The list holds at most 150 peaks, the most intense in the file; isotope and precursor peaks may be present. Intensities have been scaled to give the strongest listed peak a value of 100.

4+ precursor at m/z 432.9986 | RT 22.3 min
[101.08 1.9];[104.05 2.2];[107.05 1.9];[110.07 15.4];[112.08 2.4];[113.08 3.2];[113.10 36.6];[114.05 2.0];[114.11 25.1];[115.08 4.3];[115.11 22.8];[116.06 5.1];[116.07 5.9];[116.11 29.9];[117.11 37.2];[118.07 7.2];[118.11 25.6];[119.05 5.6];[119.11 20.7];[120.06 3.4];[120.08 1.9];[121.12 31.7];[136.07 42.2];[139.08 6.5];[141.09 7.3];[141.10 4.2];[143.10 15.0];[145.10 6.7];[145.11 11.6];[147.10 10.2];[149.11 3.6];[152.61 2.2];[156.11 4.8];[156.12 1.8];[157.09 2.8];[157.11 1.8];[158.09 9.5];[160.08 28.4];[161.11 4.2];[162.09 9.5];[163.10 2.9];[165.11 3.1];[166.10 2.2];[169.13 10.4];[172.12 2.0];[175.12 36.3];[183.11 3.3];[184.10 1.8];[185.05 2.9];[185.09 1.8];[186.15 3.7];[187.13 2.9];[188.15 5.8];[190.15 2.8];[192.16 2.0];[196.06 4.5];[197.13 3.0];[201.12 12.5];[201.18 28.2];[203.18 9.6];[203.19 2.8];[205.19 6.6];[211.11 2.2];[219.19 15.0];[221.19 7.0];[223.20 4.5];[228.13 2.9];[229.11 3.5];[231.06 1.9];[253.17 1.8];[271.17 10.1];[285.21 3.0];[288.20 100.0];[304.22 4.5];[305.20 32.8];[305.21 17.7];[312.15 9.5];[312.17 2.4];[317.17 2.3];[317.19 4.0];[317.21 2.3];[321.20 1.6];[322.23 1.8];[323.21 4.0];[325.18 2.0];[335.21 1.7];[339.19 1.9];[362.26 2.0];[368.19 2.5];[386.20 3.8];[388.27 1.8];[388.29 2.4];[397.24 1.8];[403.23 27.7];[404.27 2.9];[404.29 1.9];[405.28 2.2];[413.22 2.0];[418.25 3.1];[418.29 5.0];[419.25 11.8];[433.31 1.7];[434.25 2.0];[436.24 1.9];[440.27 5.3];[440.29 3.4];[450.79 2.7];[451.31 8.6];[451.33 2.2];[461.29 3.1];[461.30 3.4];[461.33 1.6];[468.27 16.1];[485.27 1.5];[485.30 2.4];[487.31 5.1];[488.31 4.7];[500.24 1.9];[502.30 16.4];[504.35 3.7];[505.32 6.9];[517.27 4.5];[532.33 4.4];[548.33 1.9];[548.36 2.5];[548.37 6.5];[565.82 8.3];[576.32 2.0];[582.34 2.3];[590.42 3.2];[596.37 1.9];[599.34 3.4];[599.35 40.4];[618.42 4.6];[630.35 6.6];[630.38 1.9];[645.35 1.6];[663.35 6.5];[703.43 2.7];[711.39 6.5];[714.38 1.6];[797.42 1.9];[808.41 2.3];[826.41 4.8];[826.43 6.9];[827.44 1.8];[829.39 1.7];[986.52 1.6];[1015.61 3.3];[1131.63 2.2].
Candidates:
  [+304.2054]-YK[+304.2054]DDPVDLR: 99%
Molecular formula: C63[13C]14H125N19[15N]2O23; Calculated mass: 1727.9668 Da; Share of listed intensity explained: 47%; Source protein: Thyroid hormone receptor-associated protein 3 (Thrap3, Q569Z6); Location: 707-715; Measured neutral mass: 1727.965 Da; Order not shown by the fragments: none
Assigned peaks: 175.12 is y1 +R | 288.20 is y2 +L | 403.23 is y3 +D | 502.30 is y4 +V | 599.35 is y5 +P | 714.38 is y6 +D | 468.27 is b1 +[+304.2054]-Y | 450.79 is b2²⁺ +K[+304.2054] | 1015.61 is b3 +D | 565.82 is b4²⁺ +D | 157.11 is y1-H2O | 271.17 is y2-NH3 | 386.20 is y3-NH3 | 485.27 is y4-NH3 | 440.27 is a1 | 136.07 is imm Y | 113.10 is reporter | 114.11 is reporter | 115.11 is reporter | 116.11 is reporter | 117.11 is reporter | 118.11 is reporter | 119.11 is reporter | 121.12 is reporter

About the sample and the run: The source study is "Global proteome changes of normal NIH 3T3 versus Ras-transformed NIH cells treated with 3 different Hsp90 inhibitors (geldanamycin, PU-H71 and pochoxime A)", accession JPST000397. organism=Mus musculus. An isogenic pair of normal and Ras-transformed NIH-3T3 mouse fibroblasts was used to test how three chemically different Hsp90 inhibitors (geldanamycin, PU-H71, pochoxime A) change the proteome, and whether transformed cells are more sensitive. Cells were treated at IC25 doses or with DMSO for 24 h, and the eight conditions were multiplexed with iTRAQ 8-plex in three biological experiments, each fractionated before LC-MS/MS. Experimental condition: material: cultured fibroblast cells; time: 24 h treatment; medium: DMEM with 10% fetal bovine serum; mixed in run: normal NIH-3T3 and Ras-transformed NIH-3T3 cells treated with vehicle (DMSO), geldanamycin, PU-H71 or pochoxime A. Enzyme used for proteolysis: trypsin. Mass spectrometer: TripleTOF 5600.